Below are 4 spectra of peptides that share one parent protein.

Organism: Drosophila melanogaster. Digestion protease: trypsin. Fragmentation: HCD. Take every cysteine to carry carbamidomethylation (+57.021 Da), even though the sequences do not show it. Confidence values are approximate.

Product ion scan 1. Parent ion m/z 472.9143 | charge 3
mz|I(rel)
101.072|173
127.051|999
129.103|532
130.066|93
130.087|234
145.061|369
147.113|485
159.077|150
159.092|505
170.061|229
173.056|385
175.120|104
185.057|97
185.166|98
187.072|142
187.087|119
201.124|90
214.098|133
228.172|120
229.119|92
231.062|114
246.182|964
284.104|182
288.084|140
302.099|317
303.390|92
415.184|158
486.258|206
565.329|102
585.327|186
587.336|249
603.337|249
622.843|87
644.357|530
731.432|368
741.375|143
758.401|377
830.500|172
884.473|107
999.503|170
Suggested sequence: GDDADLVKLEDVK (confidence 99%)
Annotated peaks: 246.182 is y(2), 129.103 is y(1)-H2O, 147.113 is y(1), 173.056 is b(2), 145.061 is a(2), 731.432 is y(6), 302.099 is internal DDA, 603.337 is y(5), 130.087 is y(1)-NH3, 486.258 is internal KLED, 585.327 is y(5)-H2O, 830.500 is y(7), 415.184 is internal DADL, 288.084 is b(3), 228.172 is y(2)-H2O, 565.329 is y(10)^2, 622.843 is y(11)^2

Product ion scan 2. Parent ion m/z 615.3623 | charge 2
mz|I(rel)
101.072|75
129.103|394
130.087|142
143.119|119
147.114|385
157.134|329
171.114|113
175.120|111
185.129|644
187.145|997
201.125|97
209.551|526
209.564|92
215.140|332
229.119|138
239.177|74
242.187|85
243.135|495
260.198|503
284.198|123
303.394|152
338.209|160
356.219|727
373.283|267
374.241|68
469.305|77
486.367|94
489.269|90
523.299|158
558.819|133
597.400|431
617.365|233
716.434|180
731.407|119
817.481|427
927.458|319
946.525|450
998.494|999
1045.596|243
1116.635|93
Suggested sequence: LAVETVKDNLK (confidence 99%)
Annotated peaks: 185.129 is b(2), 260.198 is y(2), 946.525 is y(8), 817.481 is y(7), 129.103 is y(1)-H2O, 147.114 is y(1), 157.134 is a(2), 1045.596 is y(9), 617.365 is y(5), 716.434 is y(6), 523.299 is y(9)^2, 130.087 is y(1)-NH3, 558.819 is y(10)^2, 284.198 is b(3), 1116.635 is y(10), 489.269 is y(4), 242.187 is y(2)-H2O, 374.241 is y(3)

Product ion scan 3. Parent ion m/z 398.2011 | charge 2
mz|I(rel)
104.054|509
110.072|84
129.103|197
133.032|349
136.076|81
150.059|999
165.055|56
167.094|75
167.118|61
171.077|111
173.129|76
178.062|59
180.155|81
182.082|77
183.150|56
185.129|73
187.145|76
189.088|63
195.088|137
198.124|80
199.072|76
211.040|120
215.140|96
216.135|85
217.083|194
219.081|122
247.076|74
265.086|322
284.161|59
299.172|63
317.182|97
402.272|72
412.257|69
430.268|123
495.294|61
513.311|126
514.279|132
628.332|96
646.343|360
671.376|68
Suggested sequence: KSTLTDM (confidence 98%)
Annotated peaks: 150.059 is y(1), 104.054 is immonium M, 646.343 is b(6), 265.086 is y(2), 217.083 is internal TD, 430.268 is b(4), 171.077 is internal ST-H2O, 317.182 is b(3), 215.140 is internal TL, 628.332 is b(6)-H2O, 216.135 is b(2), 198.124 is b(2)-H2O, 187.145 is internal TL-CO, 199.072 is internal TD-H2O, 247.076 is y(2)-H2O, 402.272 is a(4), 412.257 is b(4)-H2O, 299.172 is b(3)-H2O, 189.088 is internal ST

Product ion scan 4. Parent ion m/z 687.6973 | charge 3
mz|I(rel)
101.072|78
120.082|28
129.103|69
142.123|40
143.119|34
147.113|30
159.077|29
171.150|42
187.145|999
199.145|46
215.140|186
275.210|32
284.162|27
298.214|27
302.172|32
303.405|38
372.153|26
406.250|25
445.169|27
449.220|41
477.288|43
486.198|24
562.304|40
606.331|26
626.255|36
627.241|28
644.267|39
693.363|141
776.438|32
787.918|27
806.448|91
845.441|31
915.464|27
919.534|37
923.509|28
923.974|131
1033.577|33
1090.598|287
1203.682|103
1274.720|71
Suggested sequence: TISANGDQAIGNLISEAMKK (confidence 99%)
Annotated peaks: 187.145 is a(2), 1090.598 is y(10), 215.140 is b(2), 693.363 is y(6), 923.974 is y(18)^2, 1203.682 is y(11), 806.448 is y(7), 101.072 is immonium Q, 1274.720 is y(12), 129.103 is y(1)-H2O, 477.288 is y(4), 919.534 is y(8), 1033.577 is y(9), 275.210 is y(2), 302.172 is b(3), 147.113 is y(1), 159.077 is internal SA, 284.162 is b(3)-H2O, 787.918 is y(15)^2, 915.464 is y(18)-NH3^2, 606.331 is y(5), 372.153 is internal GDQA, 406.250 is y(3)

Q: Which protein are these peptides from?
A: Heat shock protein 60A (Hsp60A, O02649).

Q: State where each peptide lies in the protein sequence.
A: LAVETVKDNLK (142-152), TISANGDQAIGNLISEAMKK (169-188), KSTLTDM (306-312), GDDADLVKLEDVK (322-334).

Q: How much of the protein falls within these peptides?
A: They cover 51 of 573 residues (9%).